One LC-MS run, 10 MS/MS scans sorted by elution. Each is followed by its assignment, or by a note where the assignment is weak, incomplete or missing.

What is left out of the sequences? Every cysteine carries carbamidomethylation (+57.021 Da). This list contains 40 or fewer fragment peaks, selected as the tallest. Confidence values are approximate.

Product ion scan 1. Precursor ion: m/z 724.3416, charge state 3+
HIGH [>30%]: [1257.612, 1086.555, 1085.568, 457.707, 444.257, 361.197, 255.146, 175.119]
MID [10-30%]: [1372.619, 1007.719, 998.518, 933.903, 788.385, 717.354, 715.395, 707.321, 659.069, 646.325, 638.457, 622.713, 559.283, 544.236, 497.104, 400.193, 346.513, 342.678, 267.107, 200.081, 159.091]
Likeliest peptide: AGGRRADDDGDSPLAASDTAPR - secure
Modified residues: none
Formula: C85H139N31O36
Error: +1.4 ppm
Order not fixed by the main ion series: A1-D7, G10-D11, P13-L14, T19-P21
Ions assigned: 175.119: y1 | 255.146: y2-NH3 | 342.678: b7(2+) | 400.193: b8(2+) | 444.257: y4 | 457.707: b9(2+) | 559.283: y5 | 646.325: y6 | 717.354: y7 | 788.385: y8 | 998.518: y10 | 1085.568: y11 | 1257.612: y13 | 1372.619: y14

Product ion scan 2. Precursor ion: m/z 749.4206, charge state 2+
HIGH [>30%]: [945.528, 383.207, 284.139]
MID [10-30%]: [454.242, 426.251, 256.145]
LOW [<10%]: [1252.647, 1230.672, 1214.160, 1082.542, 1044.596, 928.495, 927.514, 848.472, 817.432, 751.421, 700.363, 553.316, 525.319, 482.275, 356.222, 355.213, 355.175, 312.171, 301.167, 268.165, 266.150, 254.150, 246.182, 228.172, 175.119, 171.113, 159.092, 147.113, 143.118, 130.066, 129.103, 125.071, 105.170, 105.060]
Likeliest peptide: VAPWVPPPRHDVK - secure
Modified residues: none
Formula: C71H108N20O16
Error: +1.0 ppm
Order not fixed by the main ion series: V1-A2, P8-D11
Ions assigned: 129.103: y1-H2O | 143.118: a2 | 147.113: y1 | 159.092: immonium W | 171.113: b2 | 228.172: y2-H2O | 246.182: y2 | 256.145: int. PW-CO | 268.165: b3 | 284.139: int. PW | 355.175: int. APW | 383.207: int. PWV | 426.251: a4 | 454.242: b4 | 525.319: a5 | 553.316: b5 | 751.421: y6 | 848.472: y7 | 927.514: y8-H2O | 928.495: y8-NH3 | 945.528: y8 | 1044.596: y9 | 1230.672: y10 | 1252.647: b11

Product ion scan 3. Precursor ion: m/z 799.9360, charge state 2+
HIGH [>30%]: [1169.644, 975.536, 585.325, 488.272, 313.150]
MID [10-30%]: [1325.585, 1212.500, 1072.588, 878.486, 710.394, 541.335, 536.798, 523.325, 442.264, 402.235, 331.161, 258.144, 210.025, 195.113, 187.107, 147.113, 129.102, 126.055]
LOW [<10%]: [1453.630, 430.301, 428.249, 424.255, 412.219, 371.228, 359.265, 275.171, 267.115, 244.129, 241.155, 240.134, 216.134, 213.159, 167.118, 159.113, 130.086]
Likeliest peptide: SVSGVPPPPAPPVGGAGR - probable
Modified residues: none
Formula: C71H115N21O21
Error: -0.1 ppm
Order not fixed by the main ion series: S1-V2, S3-G4, P9-A10, P11-R18
Ions assigned: 159.113: a2 | 167.118: int. PP-CO | 187.107: b2 | 195.113: int. PP | 244.129: int. VSG | 313.150: b4-H2O | 331.161: b4 | 412.219: b5-H2O | 488.272: y11(2+) | 536.798: y12(2+) | 585.325: y13(2+) | 710.394: y8 | 878.486: y10 | 975.536: y11 | 1072.588: y12 | 1169.644: y13

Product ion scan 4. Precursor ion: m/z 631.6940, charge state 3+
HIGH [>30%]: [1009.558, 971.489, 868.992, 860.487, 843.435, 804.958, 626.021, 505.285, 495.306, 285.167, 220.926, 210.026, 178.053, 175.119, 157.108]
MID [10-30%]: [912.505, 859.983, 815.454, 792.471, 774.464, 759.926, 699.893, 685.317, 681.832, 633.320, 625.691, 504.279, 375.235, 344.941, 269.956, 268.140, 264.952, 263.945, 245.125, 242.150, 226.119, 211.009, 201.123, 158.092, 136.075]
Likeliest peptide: RQPLPLSLQAREELSR - secure
Modified residues: none
Formula: C81H141N27O25
Error: +0.5 ppm
Order not fixed by the main ion series: P3-L4, P5-S7, L8-R11, L14-S15
Ions assigned: 157.108: y1-H2O | 158.092: y1-NH3 | 175.119: y1 | 201.123: int. LS | 226.119: int. QP | 242.150: int. LQ | 245.125: y2-NH3 | 268.140: b2-NH3 | 285.167: b2 | 375.235: y3 | 495.306: b4 | 504.279: y4 | 625.691: precursor-H2O(3+) | 626.021: precursor-NH3(3+) | 633.320: y5 | 699.893: y12(2+) | 759.926: b13(2+) | 774.464: b7-H2O | 792.471: b7 | 804.958: y14(2+) | 843.435: y7-NH3 | 859.983: b15(2+) | 860.487: b15(2+) isotope | 868.992: y15(2+) | 971.489: y8-NH3

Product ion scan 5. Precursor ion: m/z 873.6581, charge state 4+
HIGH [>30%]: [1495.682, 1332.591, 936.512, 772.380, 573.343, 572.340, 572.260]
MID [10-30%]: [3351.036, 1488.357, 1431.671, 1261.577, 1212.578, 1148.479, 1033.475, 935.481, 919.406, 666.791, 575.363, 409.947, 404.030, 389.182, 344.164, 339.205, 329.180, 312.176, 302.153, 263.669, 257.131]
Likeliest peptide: AMVSSGGGGVTSEHKQQNQLYALDNM[Oxidation]SIEMHR - probable
Modified residues: oxidation on M26
Formula: C143H231N45O51S3
Error: +0.1 ppm
Order not fixed by the main ion series: A1-V3, S5-L20, S27-I28, E29-M30, H31-R32
Ions assigned: 302.153: b3 | 312.176: y2 | 389.182: b4 | 572.260: y4 | 772.380: y6 | 919.406: y7 | 1033.475: y8 | 1148.479: y9 | 1261.577: y10 | 1332.591: y11 | 1431.671: y12-CH4SO | 1495.682: y12

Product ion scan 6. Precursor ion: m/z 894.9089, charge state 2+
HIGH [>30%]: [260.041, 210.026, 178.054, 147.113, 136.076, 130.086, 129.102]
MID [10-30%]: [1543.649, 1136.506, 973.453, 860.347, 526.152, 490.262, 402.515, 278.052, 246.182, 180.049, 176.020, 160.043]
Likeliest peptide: MDDVRAGDIYYDEVK - probable
Modified residues: none
Formula: C77H117N19O28S
Error: -0.2 ppm
Order not fixed by the main ion series: M1-D8, Y11-E13
Ions assigned: 129.102: y1-H2O | 130.086: y1-NH3 | 136.076: immonium Y | 147.113: y1 | 246.182: y2 | 860.347: b8 | 973.453: b9 | 1136.506: b10 | 1543.649: b13

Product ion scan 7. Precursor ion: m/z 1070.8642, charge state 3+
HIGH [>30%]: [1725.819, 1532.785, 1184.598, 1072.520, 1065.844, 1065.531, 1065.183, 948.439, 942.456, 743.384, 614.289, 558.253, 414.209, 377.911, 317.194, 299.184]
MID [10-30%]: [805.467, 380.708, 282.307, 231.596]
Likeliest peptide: AARDAELSGAELPEVTDEEANRYHNLALR - uncertain
Ions assigned: 299.184: b3 | 414.209: b4 | 614.289: b6 | 743.384: y12(2+) | 942.456: b10 | 1065.183: precursor-NH3(3+) | 1184.598: b12 | 1725.819: b17

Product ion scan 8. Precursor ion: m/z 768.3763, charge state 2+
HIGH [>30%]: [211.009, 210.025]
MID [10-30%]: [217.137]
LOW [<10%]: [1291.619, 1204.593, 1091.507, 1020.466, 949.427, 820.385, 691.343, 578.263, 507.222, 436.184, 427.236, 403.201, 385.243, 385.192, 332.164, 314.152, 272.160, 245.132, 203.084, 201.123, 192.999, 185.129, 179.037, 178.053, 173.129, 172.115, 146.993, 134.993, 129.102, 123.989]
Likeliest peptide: MLSLAAEELAACEK - secure
Modified residues: only the fixed ones
Formula: C64H110N16O23S2
Error: +0.6 ppm
Order not fixed by the main ion series: M1-L2, C12-K14
Ions assigned: 129.102: y1-H2O | 217.137: a2 | 245.132: b2 | 272.160: int. SLA | 314.152: b3-H2O | 332.164: b3 | 385.243: int. LSLA | 427.236: b4-H2O | 436.184: y3 | 507.222: y4 | 578.263: y5 | 691.343: y6 | 820.385: y7 | 949.427: y8 | 1020.466: y9 | 1091.507: y10 | 1204.593: y11 | 1291.619: y12

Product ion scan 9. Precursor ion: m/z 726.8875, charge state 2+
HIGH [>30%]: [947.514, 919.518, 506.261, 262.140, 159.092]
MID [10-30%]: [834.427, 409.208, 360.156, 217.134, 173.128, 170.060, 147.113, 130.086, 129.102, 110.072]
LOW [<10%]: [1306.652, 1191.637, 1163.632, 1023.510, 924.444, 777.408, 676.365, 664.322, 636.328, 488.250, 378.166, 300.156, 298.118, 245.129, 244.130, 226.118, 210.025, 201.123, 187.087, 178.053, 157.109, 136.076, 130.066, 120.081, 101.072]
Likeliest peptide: RCSFILGIPFDK - secure
Modified residues: only the fixed ones
Formula: C67H105N17O17S
Error: +0.6 ppm
Order not fixed by the main ion series: R1-I5
Ions assigned: 120.081: immonium F | 129.102: y1-H2O | 130.086: y1-NH3 | 147.113: y1 | 217.134: int. PF-CO | 244.130: y2-H2O | 245.129: int. PF | 262.140: y2 | 360.156: int. PFD | 409.208: y3 | 488.250: y4-H2O | 506.261: y4 | 636.328: a5 | 664.322: b5 | 676.365: y6 | 777.408: b6 | 834.427: b7 | 919.518: a8 | 947.514: b8 | 1163.632: a10 | 1191.637: b10 | 1306.652: b11

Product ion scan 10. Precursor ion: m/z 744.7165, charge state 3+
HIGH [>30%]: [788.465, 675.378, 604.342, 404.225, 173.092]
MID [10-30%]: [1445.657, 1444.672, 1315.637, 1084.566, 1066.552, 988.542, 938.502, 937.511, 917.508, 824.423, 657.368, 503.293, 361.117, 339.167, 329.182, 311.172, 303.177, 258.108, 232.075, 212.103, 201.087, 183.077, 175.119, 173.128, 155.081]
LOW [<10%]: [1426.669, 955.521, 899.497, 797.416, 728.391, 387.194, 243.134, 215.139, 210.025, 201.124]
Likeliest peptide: EAGVSLRELECAELATVTQR - secure
Modified residues: only the fixed ones
Formula: C92H158N28O34S
Error: +2.7 ppm
Order not fixed by the main ion series: E1-A2, V4-L9
Ions assigned: 173.092: a2 | 173.128: int. SL-CO | 175.119: y1 | 183.077: b2-H2O | 201.087: b2 | 201.124: int. SL | 215.139: int. EL-CO | 232.075: int. CA | 243.134: int. EL | 258.108: b3 | 303.177: y2 | 311.172: int. VTQ-H2O | 329.182: int. VTQ | 339.167: b4-H2O | 361.117: int. ECA | 387.194: y3-NH3 | 404.225: y3 | 503.293: y4 | 604.342: y5 | 657.368: y6-H2O | 675.378: y6 | 788.465: y7 | 824.423: b8-H2O | 899.497: y8-H2O | 917.508: y8 | 937.511: b9-H2O | 938.502: b9-NH3 | 955.521: b9 | 988.542: y9 | 1066.552: b10-H2O | 1084.566: b10 | 1315.637: b12 | 1426.669: b13-H2O | 1444.672: b13

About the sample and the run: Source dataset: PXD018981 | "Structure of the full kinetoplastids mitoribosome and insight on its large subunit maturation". The study covers Leishmania tarentolae and Trypanosoma cruzi cruzi. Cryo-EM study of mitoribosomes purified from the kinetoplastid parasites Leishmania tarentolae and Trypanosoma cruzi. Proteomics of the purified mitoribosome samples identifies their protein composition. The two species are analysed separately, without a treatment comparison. Proteins were cut into peptides with trypsin. The measurements used Q Exactive as the mass spectrometer and HCD for fragmentation.